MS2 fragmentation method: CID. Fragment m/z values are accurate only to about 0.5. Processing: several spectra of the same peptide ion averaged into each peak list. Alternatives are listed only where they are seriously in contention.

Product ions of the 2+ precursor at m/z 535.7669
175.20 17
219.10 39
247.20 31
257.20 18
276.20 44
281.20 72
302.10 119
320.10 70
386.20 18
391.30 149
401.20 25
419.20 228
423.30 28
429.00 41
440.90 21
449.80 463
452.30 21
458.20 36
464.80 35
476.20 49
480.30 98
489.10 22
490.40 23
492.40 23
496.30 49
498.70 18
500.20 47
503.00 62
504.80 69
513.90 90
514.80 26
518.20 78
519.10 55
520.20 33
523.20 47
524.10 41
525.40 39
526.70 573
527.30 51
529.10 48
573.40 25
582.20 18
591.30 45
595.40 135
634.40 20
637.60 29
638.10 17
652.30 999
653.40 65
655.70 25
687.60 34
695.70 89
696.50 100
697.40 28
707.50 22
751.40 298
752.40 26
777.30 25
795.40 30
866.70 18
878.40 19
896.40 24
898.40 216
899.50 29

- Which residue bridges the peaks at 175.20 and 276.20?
  Peak-to-peak difference 101.00; matches threonine (T), residue mass 101.05.

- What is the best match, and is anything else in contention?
  1. ATFVGDGFTR (99%)

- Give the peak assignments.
  175.20 -> y1, 276.20 -> y2, 302.10 -> b3-H2O, 320.10 -> b3, 391.30 -> a4, 401.20 -> b4-H2O, 419.20 -> b4, 423.30 -> y3, 449.80 -> y8^2, 458.20 -> b5-H2O, 476.20 -> b5, 480.30 -> y4, 500.20 -> y9^2, 526.70 -> parent-H2O^2, 591.30 -> b6, 595.40 -> y5, 652.30 -> y6, 653.40 -> y6+i, 751.40 -> y7, 752.40 -> y7+i, 777.30 -> b8-H2O, 795.40 -> b8, 878.40 -> b9-H2O, 896.40 -> b9, 898.40 -> y8, 899.50 -> y8+i

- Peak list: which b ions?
  b3, b4, b5, b6, b8 and b9.